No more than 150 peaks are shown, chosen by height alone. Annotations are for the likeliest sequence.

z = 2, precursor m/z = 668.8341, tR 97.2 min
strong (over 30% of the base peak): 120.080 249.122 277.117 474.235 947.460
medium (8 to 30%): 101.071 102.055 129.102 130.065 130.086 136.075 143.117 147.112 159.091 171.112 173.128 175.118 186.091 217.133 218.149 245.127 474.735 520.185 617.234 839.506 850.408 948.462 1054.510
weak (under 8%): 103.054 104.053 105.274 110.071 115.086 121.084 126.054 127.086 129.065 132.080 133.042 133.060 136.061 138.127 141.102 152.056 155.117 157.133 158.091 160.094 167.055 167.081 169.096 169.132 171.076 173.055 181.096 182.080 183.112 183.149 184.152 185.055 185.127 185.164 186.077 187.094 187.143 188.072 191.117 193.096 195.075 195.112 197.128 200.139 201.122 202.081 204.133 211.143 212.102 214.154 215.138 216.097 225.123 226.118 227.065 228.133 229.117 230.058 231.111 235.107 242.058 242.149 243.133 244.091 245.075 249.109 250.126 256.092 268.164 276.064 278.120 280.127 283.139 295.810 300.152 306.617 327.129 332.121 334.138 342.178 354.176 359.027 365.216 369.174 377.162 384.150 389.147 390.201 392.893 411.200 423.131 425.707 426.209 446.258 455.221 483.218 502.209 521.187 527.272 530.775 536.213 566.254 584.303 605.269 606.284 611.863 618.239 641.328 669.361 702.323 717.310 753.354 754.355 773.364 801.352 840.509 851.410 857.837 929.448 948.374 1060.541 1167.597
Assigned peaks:
y1	147.112
y2	218.149
y4	446.258
y5	606.284
y6	753.354
y7	850.408
y7^2	425.707
y8	947.460
y8^2	474.235
y9	1060.541
y9^2	530.775
b2	277.117
b3	390.201
b5	584.303
y1-H2O	129.102
y1-NH3	130.086
y2-H2O	200.139
y2-NH3	201.122
y8-H2O	929.448
a2	249.122
internal LA-CO	157.133
internal IP-CO	183.149
internal LA	185.127
internal PP	195.112
internal IP	211.143
internal EI-CO	215.138
internal PF-CO	217.133
internal EI-H2O	225.123
internal DL	229.117
internal EI	243.133
internal PF	245.127
internal C[Carbamidomethyl]D	276.064
internal DLA	300.152
internal PPF	342.178
internal C[Carbamidomethyl]DL	389.147
internal FC[Carbamidomethyl]D	423.131
internal PPFC[Carbamidomethyl]	502.209
internal PFC[Carbamidomethyl]D	520.185
internal FC[Carbamidomethyl]DL	536.213
internal PPFC[Carbamidomethyl]D	617.234
Imm-E	102.055
Imm-F	120.080
Imm-C(cam)	133.042
Imm-F+i	121.084
a2+i	250.126
b2+i	278.120
y8^2+i	474.735
internal PFC[Carbamidomethyl]D+i	521.187
internal PPFC[Carbamidomethyl]D+i	618.239
y6+i	754.355
y7+i	851.410
y8+i	948.462
Plausible peptides:
* FEIPPFC[Carbamidomethyl]DLAK, secure
PTMs: carbamidomethylation on C7
Mass error: +0.3 ppm
Protein match: PRA1 family protein (bma-praf-3, A0A0H5S4I3)
Neutral mass: 1335.654 Da

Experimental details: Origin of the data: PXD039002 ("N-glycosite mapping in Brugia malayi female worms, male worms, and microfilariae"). The sample was prepared from Brugia malayi. Proteolytic enzyme: trypsin. Setup: Q Exactive, HCD.